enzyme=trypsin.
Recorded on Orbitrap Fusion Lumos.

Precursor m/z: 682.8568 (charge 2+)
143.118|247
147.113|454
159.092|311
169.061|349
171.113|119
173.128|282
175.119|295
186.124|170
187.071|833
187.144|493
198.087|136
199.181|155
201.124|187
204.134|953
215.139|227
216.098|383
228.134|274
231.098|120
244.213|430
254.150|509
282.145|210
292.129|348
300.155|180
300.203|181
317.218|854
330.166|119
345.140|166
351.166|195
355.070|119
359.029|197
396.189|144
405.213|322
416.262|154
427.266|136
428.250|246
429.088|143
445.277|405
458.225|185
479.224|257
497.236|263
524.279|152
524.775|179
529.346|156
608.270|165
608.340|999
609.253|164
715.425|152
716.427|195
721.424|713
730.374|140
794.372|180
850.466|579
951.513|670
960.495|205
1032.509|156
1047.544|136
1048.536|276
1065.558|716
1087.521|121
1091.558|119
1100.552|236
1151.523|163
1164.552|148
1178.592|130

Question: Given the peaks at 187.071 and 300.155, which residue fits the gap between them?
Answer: A gap of 113.084 fits leucine or isoleucine (L/I), residue mass 113.084.

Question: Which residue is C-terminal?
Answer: K = lysine.

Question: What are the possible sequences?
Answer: EGINTEIYQLGK - 99%

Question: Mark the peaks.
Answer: 143.118 int GI-CO; 147.113 y1; 169.061 b2-H2O; 171.113 int GI; 186.124 y2-H2O; 187.071 b2; 198.087 int NT-H2O; 204.134 y2; 216.098 int NT; 228.134 int IN; 231.098 int TE; 282.145 b3-H2O; 292.129 int YQ; 300.155 b3; 317.218 y3; 345.140 int NTE; 396.189 b4-H2O; 405.213 int IYQ; 427.266 y4-H2O; 428.250 y4-NH3; 445.277 y4; 458.225 int INTE; 497.236 b5-H2O; 524.279 y9-H2O 2+; 524.775 y9-NH3 2+; 608.340 y5; 721.424 y6; 850.466 y7; 951.513 y8; 1047.544 y9-H2O; 1048.536 y9-NH3; 1065.558 y9

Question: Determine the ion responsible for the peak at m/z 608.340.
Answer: The signal at m/z 608.340 corresponds to y5, namely the last 5 residues (YQLGK), charge 1+.